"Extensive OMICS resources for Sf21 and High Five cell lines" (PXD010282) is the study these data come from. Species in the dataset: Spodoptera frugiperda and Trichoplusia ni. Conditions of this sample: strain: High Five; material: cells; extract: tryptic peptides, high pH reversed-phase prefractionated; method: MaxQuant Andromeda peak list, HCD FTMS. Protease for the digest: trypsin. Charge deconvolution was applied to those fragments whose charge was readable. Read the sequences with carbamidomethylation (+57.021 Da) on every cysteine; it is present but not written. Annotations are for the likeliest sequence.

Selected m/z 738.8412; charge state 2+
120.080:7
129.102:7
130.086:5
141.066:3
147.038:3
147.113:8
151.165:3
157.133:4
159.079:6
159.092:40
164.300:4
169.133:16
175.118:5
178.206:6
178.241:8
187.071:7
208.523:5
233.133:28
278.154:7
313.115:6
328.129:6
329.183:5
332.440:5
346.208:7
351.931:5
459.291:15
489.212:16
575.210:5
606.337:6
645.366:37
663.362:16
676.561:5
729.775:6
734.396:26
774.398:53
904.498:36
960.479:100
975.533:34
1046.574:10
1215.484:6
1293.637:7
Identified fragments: 147.113 = y(1) +K, 346.208 = y(3) +QA, 459.291 = y(4) +L, 774.398 = y(7) +EGE, 960.479 = y(8) +W, 187.071 = b(2) +AD, 129.102 = y(1)-H2O, 130.086 = y(1)-NH3, 329.183 = y(3)-NH3, 313.115 = b(4)-H2O, 159.079 = a(2), 159.092 = imm. W
First choice: ADSGWWEGELQAK
Estimated confidence: 99%
Modified residues: none | Theoretical neutral mass: 1475.6681 Da | Cleavages seen: 6 of 12 | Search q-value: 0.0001 | Precursor neutral mass: 1475.668 Da | Stretches of unproven order: A1-D2, S3-W5, E7-E9, Q11-A12